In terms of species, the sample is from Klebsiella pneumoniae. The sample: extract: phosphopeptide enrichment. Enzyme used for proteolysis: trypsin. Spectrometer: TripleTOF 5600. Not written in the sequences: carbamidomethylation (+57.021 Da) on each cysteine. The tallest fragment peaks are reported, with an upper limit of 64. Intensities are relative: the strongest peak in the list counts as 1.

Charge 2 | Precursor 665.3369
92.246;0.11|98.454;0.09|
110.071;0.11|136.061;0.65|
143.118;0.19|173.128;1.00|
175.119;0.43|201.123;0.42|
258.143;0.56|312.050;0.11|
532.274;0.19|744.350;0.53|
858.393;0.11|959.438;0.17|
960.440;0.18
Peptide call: SLGITNPDEIDR - near certain
Mods: none
Calculated mass: 1328.6572 Da
Error: +1.5 ppm
Intensity explained: 74%
Protein match: UPF0325 protein KPN78578_01770 (KPN78578_01770, A6T4W7)
Position in protein: 7-18
Species: Klebsiella pneumoniae
Observed mass: 1328.659 Da
Order taken from the database: S1-L2, P7-D8, E9-D11
Annotated peaks: a2 (173.128), y1 (175.119), b2 (201.123), b3 (258.143), y4 (532.274), y6 (744.350), y7 (858.393), y8 (959.438), y8 13C (960.440)